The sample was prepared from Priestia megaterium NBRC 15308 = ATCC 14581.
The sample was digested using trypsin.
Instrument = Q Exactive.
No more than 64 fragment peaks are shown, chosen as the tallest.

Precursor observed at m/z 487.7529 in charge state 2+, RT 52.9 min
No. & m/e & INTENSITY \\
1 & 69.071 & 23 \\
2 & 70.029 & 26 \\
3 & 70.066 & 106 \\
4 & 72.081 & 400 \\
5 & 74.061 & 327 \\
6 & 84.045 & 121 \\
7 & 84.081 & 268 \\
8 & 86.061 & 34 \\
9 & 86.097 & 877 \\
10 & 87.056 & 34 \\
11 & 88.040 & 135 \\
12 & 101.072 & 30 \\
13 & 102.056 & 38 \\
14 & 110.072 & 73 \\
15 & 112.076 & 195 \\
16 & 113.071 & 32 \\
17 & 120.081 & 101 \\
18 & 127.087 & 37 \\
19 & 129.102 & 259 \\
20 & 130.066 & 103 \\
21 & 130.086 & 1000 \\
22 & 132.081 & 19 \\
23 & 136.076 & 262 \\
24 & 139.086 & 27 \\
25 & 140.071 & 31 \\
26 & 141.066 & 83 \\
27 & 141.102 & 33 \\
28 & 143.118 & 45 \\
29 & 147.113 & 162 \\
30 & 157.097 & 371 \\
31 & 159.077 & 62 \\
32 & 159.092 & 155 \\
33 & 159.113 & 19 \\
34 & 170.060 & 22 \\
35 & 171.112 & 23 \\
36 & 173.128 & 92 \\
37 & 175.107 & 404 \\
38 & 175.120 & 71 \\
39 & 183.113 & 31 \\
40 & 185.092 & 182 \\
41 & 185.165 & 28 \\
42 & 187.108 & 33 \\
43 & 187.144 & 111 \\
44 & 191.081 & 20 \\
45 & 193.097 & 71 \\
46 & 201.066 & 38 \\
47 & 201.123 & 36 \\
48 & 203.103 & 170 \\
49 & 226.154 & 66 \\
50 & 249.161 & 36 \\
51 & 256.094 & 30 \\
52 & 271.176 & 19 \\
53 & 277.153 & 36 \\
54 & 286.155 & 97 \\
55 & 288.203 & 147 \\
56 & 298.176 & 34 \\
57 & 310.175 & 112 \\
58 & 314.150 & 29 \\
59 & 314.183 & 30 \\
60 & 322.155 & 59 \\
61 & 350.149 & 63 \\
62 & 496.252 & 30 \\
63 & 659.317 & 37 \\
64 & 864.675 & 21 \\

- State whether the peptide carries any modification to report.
  The answer is no.

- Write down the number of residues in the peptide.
  It contains 7 residues.

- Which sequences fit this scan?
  {"TTLYWYK": 0.98}

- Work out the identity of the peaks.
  [(74.061, "a1+"), (84.081, "imm K-NH3"), (86.097, "imm L/I"), (129.102, "y1-H2O+"), (130.086, "y1-NH3+"), (136.076, "imm Y"), (147.113, "y1+"), (159.092, "imm W"), (175.107, "a2+"), (185.092, "b2-H2O+"), (203.103, "b2+"), (249.161, "int. LY-CO"), (277.153, "int. LY"), (298.176, "b3-H2O+"), (310.175, "y2+"), (322.155, "int. YW-CO"), (350.149, "int. YW"), (496.252, "y3+"), (659.317, "y4+")]